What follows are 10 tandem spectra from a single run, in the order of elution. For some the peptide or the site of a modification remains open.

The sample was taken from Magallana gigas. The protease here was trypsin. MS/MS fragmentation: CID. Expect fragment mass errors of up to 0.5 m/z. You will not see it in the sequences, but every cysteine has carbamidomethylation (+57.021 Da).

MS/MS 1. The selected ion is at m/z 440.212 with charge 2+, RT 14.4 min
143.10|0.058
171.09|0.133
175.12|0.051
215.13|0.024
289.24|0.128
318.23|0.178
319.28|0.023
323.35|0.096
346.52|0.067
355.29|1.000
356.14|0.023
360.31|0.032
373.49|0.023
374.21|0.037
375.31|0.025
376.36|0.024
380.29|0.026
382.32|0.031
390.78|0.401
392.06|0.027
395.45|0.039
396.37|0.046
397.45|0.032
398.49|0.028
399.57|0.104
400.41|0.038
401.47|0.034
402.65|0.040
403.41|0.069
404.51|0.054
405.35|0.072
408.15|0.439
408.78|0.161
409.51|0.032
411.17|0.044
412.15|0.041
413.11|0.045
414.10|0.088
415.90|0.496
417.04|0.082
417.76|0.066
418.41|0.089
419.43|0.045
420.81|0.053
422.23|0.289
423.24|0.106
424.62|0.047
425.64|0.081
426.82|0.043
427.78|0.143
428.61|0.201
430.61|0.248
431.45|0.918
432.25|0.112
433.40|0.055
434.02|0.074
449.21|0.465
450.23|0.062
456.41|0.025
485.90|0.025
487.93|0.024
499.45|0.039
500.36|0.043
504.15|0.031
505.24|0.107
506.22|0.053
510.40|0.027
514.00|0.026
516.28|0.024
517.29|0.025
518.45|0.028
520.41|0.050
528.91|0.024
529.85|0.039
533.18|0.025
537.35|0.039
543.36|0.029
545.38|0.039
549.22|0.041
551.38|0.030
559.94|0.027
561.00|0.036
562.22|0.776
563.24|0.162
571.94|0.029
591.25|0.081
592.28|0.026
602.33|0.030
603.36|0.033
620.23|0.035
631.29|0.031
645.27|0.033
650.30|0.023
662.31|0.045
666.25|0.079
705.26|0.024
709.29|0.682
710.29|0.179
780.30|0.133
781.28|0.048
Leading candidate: VAM(+15.99)LCNR
Confidence: near certain
Alternatives: -
Fragment annotation: 175.12 = y1 +R | 289.24 = y2 +N | 449.21 = y3 +C | 562.22 = y4 +L | 709.29 = y5 +M(+15.99) | 355.29 = y5 2+ | 780.30 = y6 +A | 390.78 = y6 2+ | 171.09 = b2 +VA | 318.23 = b3 +M(+15.99) | 591.25 = b5 +LC | 705.26 = b6 +N | 143.10 = a2 | 431.45 = parent-H2O 2+ | 450.23 = y3 M+1 | 563.24 = y4 M+1 | 592.28 = b5 M+1 | 710.29 = y5 M+1 | 781.28 = y6 M+1

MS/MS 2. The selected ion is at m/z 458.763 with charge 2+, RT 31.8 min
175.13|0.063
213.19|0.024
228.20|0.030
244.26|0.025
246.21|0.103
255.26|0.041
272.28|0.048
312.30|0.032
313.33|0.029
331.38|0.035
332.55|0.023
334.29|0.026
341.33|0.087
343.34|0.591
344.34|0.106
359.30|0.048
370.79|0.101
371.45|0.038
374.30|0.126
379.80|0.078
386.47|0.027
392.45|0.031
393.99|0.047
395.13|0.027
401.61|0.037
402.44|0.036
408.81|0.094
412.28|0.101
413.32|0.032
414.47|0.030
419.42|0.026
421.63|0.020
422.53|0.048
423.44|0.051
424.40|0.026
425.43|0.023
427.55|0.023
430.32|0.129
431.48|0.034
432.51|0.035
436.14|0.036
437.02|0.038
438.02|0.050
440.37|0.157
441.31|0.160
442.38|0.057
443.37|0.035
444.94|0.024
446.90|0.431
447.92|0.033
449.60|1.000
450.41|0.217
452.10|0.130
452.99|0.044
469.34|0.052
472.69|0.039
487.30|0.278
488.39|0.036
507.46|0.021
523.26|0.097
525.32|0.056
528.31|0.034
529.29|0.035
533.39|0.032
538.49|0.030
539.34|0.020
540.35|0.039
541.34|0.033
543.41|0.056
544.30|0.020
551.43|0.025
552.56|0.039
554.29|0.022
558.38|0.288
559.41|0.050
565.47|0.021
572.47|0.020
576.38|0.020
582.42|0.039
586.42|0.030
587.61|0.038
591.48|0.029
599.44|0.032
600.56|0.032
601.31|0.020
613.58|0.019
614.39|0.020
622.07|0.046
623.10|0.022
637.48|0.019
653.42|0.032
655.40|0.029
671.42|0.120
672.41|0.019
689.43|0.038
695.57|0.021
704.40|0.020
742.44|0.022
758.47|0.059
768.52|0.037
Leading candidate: TGSLALQAR
Confidence: near certain
Alternatives: -
Fragment annotation: 175.13 = y1 +R | 374.30 = y3 +QA | 487.30 = y4 +L | 558.38 = y5 +A | 758.47 = y7 +SL | 359.30 = b4 | 430.32 = b5 +A | 543.41 = b6 +L | 742.44 = b8 +QA | 370.79 = y7-H2O 2+ | 412.28 = b5-H2O | 525.32 = b6-H2O | 246.21 = y2 or b3 | 671.42 = y6 or b7 | 449.60 = parent-H2O 2+ | 413.32 = b5-H2O M+1 | 431.48 = b5 M+1 | 488.39 = y4 M+1 | 544.30 = b6 M+1 | 559.41 = y5 M+1

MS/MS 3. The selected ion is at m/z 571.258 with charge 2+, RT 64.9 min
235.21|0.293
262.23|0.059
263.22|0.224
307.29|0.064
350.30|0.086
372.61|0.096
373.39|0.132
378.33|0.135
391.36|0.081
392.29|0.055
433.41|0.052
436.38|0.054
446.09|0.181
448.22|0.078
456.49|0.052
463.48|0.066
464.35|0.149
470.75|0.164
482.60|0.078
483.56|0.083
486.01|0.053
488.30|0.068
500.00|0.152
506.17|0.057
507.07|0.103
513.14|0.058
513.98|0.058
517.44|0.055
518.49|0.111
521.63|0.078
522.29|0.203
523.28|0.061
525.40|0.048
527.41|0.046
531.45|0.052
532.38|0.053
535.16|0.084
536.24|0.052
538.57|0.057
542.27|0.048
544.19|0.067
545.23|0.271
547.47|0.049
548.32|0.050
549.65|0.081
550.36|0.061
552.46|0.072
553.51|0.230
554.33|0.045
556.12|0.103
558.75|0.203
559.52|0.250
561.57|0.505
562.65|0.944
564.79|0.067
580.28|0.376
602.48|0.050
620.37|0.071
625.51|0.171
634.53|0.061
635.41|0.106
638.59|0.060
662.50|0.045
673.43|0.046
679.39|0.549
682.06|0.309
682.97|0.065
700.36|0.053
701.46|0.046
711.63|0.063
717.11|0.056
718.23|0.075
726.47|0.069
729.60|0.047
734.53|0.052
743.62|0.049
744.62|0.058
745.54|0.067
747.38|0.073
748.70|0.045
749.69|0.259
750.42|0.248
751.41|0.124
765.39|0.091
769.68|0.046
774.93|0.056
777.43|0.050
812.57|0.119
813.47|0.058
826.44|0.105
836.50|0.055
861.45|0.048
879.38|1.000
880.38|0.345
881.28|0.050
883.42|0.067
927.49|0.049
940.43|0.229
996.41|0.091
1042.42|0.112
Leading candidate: VYEDIMEDK
Confidence: near certain
Alternatives: -
Fragment annotation: 262.23 = y2 +DK | 391.36 = y3 +E | 522.29 = y4 +M | 635.41 = y5 +I | 750.42 = y6 +D | 879.38 = y7 +E | 1042.42 = y8 +Y | 263.22 = b2 +VY | 392.29 = b3 +E | 620.37 = b5 +DI | 861.45 = y7-H2O | 235.21 = a2 | 562.65 = parent-H2O 2+ | 523.28 = y4 M+1

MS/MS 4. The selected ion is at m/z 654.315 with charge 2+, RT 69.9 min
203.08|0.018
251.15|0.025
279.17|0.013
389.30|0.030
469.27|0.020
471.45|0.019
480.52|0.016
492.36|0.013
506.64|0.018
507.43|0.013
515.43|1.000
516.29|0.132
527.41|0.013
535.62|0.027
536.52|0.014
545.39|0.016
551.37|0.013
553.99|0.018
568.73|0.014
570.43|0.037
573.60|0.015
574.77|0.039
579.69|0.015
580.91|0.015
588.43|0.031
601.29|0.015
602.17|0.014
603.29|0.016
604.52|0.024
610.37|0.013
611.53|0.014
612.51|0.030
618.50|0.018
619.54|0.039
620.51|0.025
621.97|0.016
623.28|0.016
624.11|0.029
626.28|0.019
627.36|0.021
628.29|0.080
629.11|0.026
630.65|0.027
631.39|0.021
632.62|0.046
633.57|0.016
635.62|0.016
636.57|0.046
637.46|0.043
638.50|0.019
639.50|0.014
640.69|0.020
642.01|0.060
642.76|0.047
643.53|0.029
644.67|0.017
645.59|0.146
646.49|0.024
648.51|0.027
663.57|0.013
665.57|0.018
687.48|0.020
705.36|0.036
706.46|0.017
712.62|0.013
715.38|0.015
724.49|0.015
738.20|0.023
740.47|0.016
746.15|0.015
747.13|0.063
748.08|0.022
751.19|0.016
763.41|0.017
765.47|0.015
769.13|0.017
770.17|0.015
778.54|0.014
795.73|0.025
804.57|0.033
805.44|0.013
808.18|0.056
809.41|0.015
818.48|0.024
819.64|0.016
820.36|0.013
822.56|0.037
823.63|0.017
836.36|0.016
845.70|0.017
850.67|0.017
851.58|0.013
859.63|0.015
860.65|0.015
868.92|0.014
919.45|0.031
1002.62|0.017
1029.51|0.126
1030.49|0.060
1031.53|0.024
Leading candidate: FMPNLCGVNQK
Confidence: very likely
Alternatives: -
Fragment annotation: 389.30 = y3 +NQK | 705.36 = y6 +CGV | 818.48 = y7 +L | 1029.51 = y9 +PN | 515.43 = y9 2+ | 919.45 = b8 | 251.15 = a2 | 645.59 = parent-H2O 2+ | 706.46 = y6 M+1 | 819.64 = y7 M+1 | 1030.49 = y9 M+1

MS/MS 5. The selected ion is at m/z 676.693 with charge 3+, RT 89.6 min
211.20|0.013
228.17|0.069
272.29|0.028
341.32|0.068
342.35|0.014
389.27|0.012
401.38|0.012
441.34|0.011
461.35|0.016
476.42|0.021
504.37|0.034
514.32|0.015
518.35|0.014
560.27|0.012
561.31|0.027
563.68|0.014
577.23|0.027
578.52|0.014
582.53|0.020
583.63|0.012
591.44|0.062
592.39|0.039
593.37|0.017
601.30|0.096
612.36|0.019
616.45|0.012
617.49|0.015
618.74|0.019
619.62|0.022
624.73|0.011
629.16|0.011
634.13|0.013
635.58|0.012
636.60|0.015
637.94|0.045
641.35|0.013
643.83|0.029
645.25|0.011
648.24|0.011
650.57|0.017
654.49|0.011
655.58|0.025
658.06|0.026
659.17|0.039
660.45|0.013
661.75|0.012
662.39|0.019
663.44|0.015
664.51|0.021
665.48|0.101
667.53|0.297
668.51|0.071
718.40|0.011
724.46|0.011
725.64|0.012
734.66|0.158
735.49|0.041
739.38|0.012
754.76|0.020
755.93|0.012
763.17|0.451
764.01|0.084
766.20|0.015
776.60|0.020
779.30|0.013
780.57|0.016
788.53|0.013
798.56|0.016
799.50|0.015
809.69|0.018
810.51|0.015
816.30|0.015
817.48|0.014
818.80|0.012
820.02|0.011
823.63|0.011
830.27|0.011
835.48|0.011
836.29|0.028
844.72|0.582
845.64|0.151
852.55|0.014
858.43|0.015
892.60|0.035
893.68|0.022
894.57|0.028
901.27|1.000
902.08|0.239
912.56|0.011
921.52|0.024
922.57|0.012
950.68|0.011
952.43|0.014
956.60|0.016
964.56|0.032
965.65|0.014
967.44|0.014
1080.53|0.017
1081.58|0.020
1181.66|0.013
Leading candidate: VQLYGPTNFSPVINHVSR
Confidence: near certain
Alternatives: -
Fragment annotation: 921.52 = y8 | 734.66 = y13 2+ | 763.17 = y14 2+ +G | 844.72 = y15 2+ +Y | 901.27 = y16 2+ +L | 601.30 = y16 3+ | 228.17 = b2 +VQ | 341.32 = b3 +L | 504.37 = b4 +Y | 561.31 = b5 +G | 476.42 = a4 | 922.57 = y8 M+1

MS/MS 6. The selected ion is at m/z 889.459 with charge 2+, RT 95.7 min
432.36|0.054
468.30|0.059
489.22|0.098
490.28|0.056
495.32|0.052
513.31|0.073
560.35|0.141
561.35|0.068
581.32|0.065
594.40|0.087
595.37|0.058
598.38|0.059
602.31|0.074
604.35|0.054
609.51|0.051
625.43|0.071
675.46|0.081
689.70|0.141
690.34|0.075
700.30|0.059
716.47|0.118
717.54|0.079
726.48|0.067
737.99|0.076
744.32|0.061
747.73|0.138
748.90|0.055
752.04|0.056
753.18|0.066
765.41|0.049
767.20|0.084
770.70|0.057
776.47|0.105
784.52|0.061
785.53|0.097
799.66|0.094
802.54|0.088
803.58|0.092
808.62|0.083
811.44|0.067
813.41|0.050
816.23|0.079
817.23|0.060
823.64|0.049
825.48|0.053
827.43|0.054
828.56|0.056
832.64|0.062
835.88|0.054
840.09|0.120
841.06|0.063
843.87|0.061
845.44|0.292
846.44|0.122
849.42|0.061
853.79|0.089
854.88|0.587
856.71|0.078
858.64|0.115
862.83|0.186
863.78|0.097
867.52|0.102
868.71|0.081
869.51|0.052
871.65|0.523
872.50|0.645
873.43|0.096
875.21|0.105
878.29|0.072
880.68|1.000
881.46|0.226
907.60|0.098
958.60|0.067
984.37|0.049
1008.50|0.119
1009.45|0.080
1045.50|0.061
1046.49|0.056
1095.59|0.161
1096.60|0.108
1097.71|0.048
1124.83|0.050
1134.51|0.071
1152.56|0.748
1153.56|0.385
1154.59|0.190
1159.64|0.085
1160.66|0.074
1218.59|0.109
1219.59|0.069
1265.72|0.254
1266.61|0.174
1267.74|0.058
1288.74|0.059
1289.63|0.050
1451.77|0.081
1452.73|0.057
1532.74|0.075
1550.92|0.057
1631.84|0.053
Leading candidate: VGQDLIGSTMTDKWVK
Confidence: near certain
Alternatives: -
Fragment annotation: 432.36 = y3 +WVK | 560.35 = y4 +K | 675.46 = y5 +D | 776.47 = y6 +T | 907.60 = y7 +M | 1008.50 = y8 +T | 1095.59 = y9 +S | 1152.56 = y10 +G | 1265.72 = y11 +I | 747.73 = y13 2+ +DL | 811.44 = y14 2+ +Q | 840.09 = y15 2+ +G | 513.31 = b5 | 871.65 = b9 | 1218.59 = b12 +MTD | 1532.74 = b14 +KW | 1631.84 = b15 +V | 1134.51 = y10-H2O | 802.54 = y14-H2O 2+ | 495.32 = b5-H2O | 598.38 = a6 | 880.68 = parent-H2O 2+ | 561.35 = y4 M+1 | 1009.45 = y8 M+1 | 1096.60 = y9 M+1 | 1153.56 = y10 M+1 | 1219.59 = b12 M+1 | 1266.61 = y11 M+1

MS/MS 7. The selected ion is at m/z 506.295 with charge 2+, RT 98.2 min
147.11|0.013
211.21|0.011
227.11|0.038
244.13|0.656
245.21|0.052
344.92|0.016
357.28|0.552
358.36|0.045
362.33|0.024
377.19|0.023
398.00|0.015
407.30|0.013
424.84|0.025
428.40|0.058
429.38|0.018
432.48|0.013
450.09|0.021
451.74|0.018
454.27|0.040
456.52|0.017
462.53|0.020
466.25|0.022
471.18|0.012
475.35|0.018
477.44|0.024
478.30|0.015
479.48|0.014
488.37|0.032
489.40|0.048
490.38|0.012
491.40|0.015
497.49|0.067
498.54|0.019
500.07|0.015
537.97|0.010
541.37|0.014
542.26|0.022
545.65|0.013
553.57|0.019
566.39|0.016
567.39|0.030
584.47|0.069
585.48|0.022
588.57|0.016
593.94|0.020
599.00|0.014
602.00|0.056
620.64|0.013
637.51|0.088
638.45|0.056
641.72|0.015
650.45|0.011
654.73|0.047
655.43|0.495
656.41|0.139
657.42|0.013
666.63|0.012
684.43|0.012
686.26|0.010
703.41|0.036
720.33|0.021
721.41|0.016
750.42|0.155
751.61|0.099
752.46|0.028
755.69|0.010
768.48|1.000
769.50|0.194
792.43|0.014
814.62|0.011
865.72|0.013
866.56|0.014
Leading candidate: QQTLLALPQ
Confidence: near certain
Alternatives: -
Fragment annotation: 244.13 = y2 +PQ | 357.28 = y3 +L | 428.40 = y4 +A | 584.47 = b5 | 655.43 = b6 +A | 768.48 = b7 +L | 227.11 = y2-NH3 | 454.27 = b4-NH3 | 567.39 = b5-NH3 | 750.42 = b7-H2O | 637.51 = b6-H2O or y6-NH3 | 497.49 = parent-H2O 2+ | 429.38 = y4 M+1 | 585.48 = b5 M+1 | 656.41 = b6 M+1 | 769.50 = b7 M+1

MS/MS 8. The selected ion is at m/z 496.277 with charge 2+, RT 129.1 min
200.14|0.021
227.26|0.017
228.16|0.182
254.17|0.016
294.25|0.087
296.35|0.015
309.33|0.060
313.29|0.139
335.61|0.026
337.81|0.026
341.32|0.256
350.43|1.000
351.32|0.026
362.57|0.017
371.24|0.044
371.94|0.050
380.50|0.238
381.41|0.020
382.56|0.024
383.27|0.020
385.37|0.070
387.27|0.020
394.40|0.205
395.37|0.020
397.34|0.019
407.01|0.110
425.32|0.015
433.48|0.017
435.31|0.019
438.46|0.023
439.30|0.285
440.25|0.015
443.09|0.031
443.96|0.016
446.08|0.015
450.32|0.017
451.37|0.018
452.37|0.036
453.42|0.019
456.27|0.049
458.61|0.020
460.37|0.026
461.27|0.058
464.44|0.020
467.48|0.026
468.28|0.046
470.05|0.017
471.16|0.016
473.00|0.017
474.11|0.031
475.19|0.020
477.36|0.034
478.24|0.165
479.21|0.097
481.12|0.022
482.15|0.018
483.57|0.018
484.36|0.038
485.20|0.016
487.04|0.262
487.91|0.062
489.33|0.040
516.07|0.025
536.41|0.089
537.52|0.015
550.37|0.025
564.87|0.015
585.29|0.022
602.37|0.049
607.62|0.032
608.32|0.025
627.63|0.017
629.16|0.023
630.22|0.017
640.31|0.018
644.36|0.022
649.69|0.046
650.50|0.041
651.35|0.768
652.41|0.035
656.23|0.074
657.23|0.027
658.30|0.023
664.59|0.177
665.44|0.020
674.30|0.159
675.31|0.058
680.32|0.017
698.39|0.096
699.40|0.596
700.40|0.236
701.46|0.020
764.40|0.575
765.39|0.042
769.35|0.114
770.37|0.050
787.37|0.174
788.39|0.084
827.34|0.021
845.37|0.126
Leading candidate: GGLIDELFK
Confidence: near certain
Alternatives: -
Fragment annotation: 294.25 = y2 +FK | 536.41 = y4 +EL | 651.35 = y5 +D | 764.40 = y6 +I | 439.30 = y7 2+ +L | 228.16 = b3 +GGL | 341.32 = b4 +I | 456.27 = b5 +D | 585.29 = b6 +E | 698.39 = b7 +L | 845.37 = b8 +F | 200.14 = a3 | 537.52 = y4 M+1 | 652.41 = y5 M+1 | 765.39 = y6 M+1

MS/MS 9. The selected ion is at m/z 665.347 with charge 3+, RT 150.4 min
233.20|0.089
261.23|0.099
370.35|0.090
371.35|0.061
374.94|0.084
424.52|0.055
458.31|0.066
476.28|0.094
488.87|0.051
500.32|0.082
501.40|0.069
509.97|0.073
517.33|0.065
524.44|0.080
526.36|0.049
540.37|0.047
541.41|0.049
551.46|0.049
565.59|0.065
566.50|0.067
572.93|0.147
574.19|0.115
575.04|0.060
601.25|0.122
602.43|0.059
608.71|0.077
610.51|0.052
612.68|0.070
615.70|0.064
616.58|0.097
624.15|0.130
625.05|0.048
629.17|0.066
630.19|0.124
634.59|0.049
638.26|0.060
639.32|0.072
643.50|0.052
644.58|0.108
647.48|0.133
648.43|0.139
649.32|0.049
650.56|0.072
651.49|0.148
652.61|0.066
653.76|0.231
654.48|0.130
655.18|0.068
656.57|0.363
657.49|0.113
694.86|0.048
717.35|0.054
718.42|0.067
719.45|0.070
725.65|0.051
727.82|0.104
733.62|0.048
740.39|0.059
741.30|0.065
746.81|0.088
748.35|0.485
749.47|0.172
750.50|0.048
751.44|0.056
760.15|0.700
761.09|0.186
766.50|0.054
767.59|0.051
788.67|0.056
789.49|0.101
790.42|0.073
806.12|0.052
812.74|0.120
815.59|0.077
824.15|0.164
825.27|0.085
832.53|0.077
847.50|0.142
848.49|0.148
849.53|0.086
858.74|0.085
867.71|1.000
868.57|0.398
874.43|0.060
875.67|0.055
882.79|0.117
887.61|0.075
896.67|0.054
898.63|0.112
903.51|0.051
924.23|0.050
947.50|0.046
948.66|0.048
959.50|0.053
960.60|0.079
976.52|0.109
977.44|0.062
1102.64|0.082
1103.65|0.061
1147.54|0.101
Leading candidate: VMTRLFDLIGMELGQDR
Confidence: toss-up
Alternatives: -
Fragment annotation: 717.35 = y6 | 848.49 = y7 +M | 624.15 = y11 2+ | 882.79 = y15 2+ | 601.25 = b5 | 748.35 = b6 +F | 374.94 = b6 2+ | 976.52 = b8 +DL | 488.87 = b8 2+ | 574.19 = b10 2+ +IG | 639.32 = b11 2+ +M | 760.15 = b13 2+ +EL | 602.43 = b5 M+1 | 749.47 = b6 M+1 | 849.53 = y7 M+1 | 977.44 = b8 M+1

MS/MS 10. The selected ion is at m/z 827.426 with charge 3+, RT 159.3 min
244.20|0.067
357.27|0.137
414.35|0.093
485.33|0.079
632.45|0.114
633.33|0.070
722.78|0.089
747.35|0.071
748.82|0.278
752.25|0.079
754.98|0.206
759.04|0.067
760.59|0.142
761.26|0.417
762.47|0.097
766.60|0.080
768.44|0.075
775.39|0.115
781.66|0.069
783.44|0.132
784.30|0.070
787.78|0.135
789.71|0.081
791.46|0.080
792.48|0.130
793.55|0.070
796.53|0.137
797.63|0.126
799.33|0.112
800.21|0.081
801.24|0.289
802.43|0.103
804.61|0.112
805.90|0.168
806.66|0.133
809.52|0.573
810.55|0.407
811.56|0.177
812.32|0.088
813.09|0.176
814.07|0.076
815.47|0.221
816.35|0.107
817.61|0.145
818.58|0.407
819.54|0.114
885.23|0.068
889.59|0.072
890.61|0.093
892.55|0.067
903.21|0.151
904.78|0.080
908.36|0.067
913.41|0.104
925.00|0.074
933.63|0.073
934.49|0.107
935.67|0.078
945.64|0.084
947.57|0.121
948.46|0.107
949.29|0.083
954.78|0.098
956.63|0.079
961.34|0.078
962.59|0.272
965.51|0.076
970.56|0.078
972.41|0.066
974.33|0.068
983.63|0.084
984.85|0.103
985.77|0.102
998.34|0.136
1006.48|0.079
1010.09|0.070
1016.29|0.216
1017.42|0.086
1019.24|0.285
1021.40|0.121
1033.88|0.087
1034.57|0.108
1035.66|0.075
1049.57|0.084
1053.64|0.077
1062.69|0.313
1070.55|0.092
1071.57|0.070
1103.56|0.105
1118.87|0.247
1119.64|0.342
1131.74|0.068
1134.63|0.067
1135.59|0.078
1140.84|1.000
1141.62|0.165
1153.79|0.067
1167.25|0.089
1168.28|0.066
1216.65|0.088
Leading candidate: SLPDVSLDYLIESTEWFAGLPK
Confidence: near certain
Alternatives: -
Fragment annotation: 244.20 = y2 +PK | 357.27 = y3 +L | 414.35 = y4 +G | 485.33 = y5 +A | 632.45 = y6 +F | 818.58 = y7 +W | 947.57 = y8 +E | 1135.59 = y10 +ST | 885.23 = y15 2+ | 1140.84 = y20 2+ | 1103.56 = b10 | 1216.65 = b11 +I | 925.00 = b16 2+ | 1062.69 = b19 2+ +FAG | 809.52 = b8-H2O | 972.41 = b9-H2O | 1053.64 = b19-H2O 2+ | 819.54 = y7 M+1